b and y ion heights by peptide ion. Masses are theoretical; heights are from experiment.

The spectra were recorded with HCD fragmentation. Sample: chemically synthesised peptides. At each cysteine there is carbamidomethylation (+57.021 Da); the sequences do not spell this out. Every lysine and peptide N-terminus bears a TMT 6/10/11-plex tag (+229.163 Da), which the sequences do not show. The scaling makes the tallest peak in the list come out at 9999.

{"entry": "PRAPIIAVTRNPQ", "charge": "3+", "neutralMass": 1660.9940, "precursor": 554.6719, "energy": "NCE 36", "data": [[147.076,370,"y1"],[242.166,6419,"b2++"],[244.129,617,"y2"],[277.684,3333,"b3++"],[326.211,2592,"b4++"],[382.753,6539,"b5++"],[439.295,5678,"b6++"],[474.813,6048,"b7++"],[483.324,617,"b2"],[524.347,3827,"b8++"],[615.321,1358,"y5"],[651.414,9999,"b4"],[668.396,741,"y12++"],[714.389,3580,"y6"],[758.470,864,"b12++"],[764.498,3333,"b5"],[785.426,8763,"y7"],[877.582,864,"b6"],[898.510,5554,"y8"],[948.619,864,"b7"],[1011.595,741,"y9"],[1108.647,2099,"y10"]]}

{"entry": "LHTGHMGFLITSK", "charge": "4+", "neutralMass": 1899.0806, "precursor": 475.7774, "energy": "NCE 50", "data": [[240.660,1100,"b2++"],[259.152,100,"b5+++"],[282.681,300,"y3++"],[291.184,600,"b3++"],[319.695,900,"b4++"],[343.254,6498,"b1"],[376.276,6401,"y1"],[388.224,7299,"b5++"],[453.745,700,"b6++"],[463.308,6899,"y2"],[480.313,5898,"b2"],[482.255,2500,"b7++"],[564.355,5097,"y3"],[581.361,3798,"b3"],[638.382,9999,"b4"],[677.440,100,"y4"],[775.441,1400,"b5"]]}

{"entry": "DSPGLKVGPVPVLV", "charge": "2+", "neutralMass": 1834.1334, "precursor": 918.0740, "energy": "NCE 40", "data": [[231.170,2199,"y2"],[345.197,4399,"b1"],[427.292,1300,"y4"],[432.229,2600,"b2"],[578.361,3401,"b7++"],[586.303,1000,"b4"],[606.871,9999,"b8++"],[625.426,700,"y10++"],[655.398,3100,"b9++"],[699.387,1400,"b5"],[704.932,7499,"b10++"],[753.458,400,"b11++"],[802.992,900,"b12++"],[859.534,100,"b13++"],[1056.645,1400,"b6"],[1155.714,600,"b7"],[1212.735,600,"b8"],[1309.788,100,"b9"],[1408.856,300,"b10"]]}

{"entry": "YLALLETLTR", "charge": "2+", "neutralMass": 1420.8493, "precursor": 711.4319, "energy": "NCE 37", "data": [[175.119,6801,"y1"],[276.167,1000,"y2"],[389.251,800,"y3"],[393.234,8798,"b1"],[490.298,6000,"y4"],[506.318,5400,"b2"],[577.355,7299,"b3"],[619.341,1300,"y5"],[690.439,9999,"b4"],[732.425,2199,"y6"],[803.523,5898,"b5"],[845.509,2800,"y7"],[916.546,6201,"y8"],[932.565,6201,"b6"],[1029.630,7402,"y9"],[1033.613,3300,"b7"],[1146.697,500,"b8"]]}

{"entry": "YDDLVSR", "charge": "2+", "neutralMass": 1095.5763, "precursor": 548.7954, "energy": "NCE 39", "data": [[175.119,6298,"y1"],[262.151,1100,"y2"],[361.219,500,"y3"],[393.234,900,"b1"],[474.303,7201,"y4"],[508.260,2800,"b2"],[589.330,3200,"y5"],[623.287,9999,"b3"],[704.357,900,"y6"],[736.371,4699,"b4"],[835.440,1700,"b5"]]}